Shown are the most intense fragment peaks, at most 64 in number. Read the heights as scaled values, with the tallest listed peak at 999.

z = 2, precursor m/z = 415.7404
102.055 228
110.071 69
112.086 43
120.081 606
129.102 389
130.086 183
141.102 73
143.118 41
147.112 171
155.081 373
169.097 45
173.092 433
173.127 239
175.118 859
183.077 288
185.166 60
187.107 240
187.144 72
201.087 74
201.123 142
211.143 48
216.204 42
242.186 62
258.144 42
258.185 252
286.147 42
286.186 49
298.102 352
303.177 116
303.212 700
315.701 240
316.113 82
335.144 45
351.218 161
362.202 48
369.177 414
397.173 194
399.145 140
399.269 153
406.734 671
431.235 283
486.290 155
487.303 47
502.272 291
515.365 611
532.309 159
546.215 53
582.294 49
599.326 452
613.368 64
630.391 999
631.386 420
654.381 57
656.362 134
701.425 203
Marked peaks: y1 +R 175.118, y2 +K 303.212, y4 +VL 515.365, y4²⁺ 258.185, y5 +D 630.391, y5²⁺ 315.701, y6 +A 701.425, y6²⁺ 351.218, b2 +EA 201.087, b3 +D 316.113, b6 +VLK 656.362, y2-NH3 286.186, y3-NH3 399.269, y5-NH3 613.368, b2-H2O 183.077, b3-H2O 298.102, b4-H2O 397.173, a1 102.055, a2 173.092, p-H2O²⁺ 406.734, LK internal 242.186, R-NH3 immonium 112.086
Peptide: EADVLKR - 99%
Modified residues: none
Formula: C35H63N11O12
Precursor error: +0.6 ppm
Explained intensity: 55%
From protein: Phosphate transport regulator (VC_2441, Q9KPD1)
Measured neutral mass: 829.466 Da
Residues the ladder does not order: V4-L5

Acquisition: Species of origin: Vibrio cholerae O1 biovar El Tor str. N16961. The sample: material: cell lysate immunoprecipitate; genotype: wild type with empty vector control; treatment: anti-FLAG pull-down; medium: LB; time: mid-log phase. The peptides result from digestion with trypsin. Instrument: Q Exactive Plus, HCD.